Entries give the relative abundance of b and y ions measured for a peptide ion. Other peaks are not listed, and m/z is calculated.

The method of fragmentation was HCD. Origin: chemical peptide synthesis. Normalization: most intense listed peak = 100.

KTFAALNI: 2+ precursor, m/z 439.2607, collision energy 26
132.102	38	y1
230.150	4	b2
246.145	35	y2
260.150	1	b5^2
316.692	5	b6^2
359.229	4	y3
373.713	2	b7^2
377.218	4	b3
448.255	13	b4
519.293	100	b5
632.377	58	b6
746.420	43	b7

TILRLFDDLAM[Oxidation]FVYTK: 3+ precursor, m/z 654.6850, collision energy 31
147.113	13	y1
215.139	17	b2
248.160	18	y2
402.702	2	y6^2
411.224	27	y3
438.220	3	y7^2
484.324	5	b4
487.769	9	b8^2
510.292	16	y4
544.311	2	b9^2
579.830	5	b10^2
597.408	3	b5
653.347	2	b11^2
657.361	32	y5
744.477	3	b6
804.396	36	y6
859.504	11	b7
874.458	31	y14^2
875.433	41	y7
974.531	100	b8
988.517	2	y8
1087.615	22	b9
1103.544	2	y9
1158.652	17	b10
1218.571	2	y10

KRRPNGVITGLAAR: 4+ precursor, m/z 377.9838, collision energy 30
159.100	4	y3^2
175.119	38	y1
215.642	4	y4^2
246.156	29	y2
294.677	1	y6^2
317.193	93	y3
341.545	2	b9^3
355.214	7	b6^2
404.749	45	b7^2
430.277	13	y4
461.291	38	b8^2
487.299	32	y5
511.815	4	b9^2
540.325	100	b10^2
588.346	6	y6
596.867	10	b11^2

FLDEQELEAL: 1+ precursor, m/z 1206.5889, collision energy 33
132.102	5	y1
203.139	5	y2
261.160	53	b2
376.187	100	b3
505.229	56	b4
633.288	32	b5
762.330	65	b6
875.415	17	b7
1004.457	6	b8

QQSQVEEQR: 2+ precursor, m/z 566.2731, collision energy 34
175.119	59	y1
303.178	29	y2
432.220	18	y3
561.263	86	y4
660.331	67	y5
788.390	20	y6
875.422	100	y7

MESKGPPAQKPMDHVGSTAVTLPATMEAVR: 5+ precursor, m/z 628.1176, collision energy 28
175.119	21	y1
261.090	15	b2
274.187	7	y2
345.224	14	y3
437.726	76	y8^2
474.267	37	y4
476.217	5	b4
512.243	6	b14^3
527.771	4	b10^2
533.239	7	b5
564.273	6	b16^3
605.308	31	y5
626.966	15	b18^3
650.645	42	b19^3
683.668	18	b20^3
699.331	5	b13^2
706.355	70	y6
717.350	22	b21^3
767.861	8	b14^2
777.392	35	y7
787.396	8	b23^3
798.381	8	b8
817.395	10	b15^2
836.430	6	y24^3
845.906	8	b16^2
874.445	100	y8
926.440	8	b9
939.945	5	b18^2
975.464	25	b19^2
1024.998	10	b20^2
1054.535	8	b10
1075.522	12	b21^2

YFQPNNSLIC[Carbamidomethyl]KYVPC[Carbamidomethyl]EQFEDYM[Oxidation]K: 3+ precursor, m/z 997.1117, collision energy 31
147.113	4	y1
294.148	12	y2
311.139	53	b2
439.198	35	b3
457.212	16	y3
572.238	13	y4
681.771	36	y10^2
701.281	9	y5
848.349	15	y6
851.368	4	b7
956.899	4	y14^2
964.452	4	b8
976.408	7	y7
1077.536	6	b9
1105.451	4	y8
1237.567	4	b10
1265.481	6	y9
1276.069	34	y20^2
1362.534	100	y10
1461.603	11	y11
1528.725	4	b12
1624.666	8	y12
1627.794	7	b13
1912.791	4	y14

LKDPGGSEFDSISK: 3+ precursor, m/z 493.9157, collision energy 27
147.113	8	y1
234.145	25	y2
242.186	11	b2
256.147	1	b5^2
275.148	2	y5^2
284.658	3	b6^2
328.174	14	b7^2
347.229	9	y3
348.682	26	y6^2
357.213	13	b3
392.695	17	b8^2
413.203	2	y7^2
434.261	27	y4
456.719	4	y8^2
466.230	4	b9^2
511.287	5	b5
523.743	3	b10^2
549.288	61	y5
562.267	12	y11^2
567.259	2	b11^2
568.309	16	b6
619.780	9	y12^2
655.341	19	b7
683.828	27	y13^2
696.356	100	y6
784.384	25	b8
825.399	22	y7
912.431	4	y8
969.452	3	y9
1026.474	2	y10
1123.527	2	y11

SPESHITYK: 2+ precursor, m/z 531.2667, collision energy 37
147.113	81	y1
185.092	58	b2
310.176	57	y2
314.135	27	b3
326.158	3	b6^2
331.187	4	y5^2
374.703	10	y6^2
376.682	3	b7^2
401.167	4	b4
411.224	74	y3
439.224	33	y7^2
487.751	100	y8^2
524.308	39	y4
538.226	24	b5
651.310	16	b6
661.367	27	y5
748.399	79	y6
752.357	9	b7
877.441	67	y7
915.421	3	b8
974.494	7	y8